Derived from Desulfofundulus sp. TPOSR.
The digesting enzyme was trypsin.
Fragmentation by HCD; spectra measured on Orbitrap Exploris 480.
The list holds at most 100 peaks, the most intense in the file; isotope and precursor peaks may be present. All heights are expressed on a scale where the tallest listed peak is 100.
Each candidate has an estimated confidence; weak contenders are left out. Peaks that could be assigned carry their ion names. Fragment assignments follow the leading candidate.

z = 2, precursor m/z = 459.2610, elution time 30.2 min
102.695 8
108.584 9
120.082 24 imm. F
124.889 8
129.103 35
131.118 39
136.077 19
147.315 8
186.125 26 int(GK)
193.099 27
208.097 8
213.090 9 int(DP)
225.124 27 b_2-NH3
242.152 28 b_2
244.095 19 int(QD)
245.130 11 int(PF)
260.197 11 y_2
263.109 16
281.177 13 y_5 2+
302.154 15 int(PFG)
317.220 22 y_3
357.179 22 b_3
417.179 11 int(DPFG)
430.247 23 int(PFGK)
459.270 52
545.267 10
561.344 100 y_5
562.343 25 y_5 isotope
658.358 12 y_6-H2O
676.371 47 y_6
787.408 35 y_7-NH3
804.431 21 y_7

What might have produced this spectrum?
  IQDPFGKL	very strong

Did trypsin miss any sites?
1: after K7.

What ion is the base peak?
The annotation at m/z 561.344 is y_5, which stands for the last 5 residues (PFGKL), charge 1+.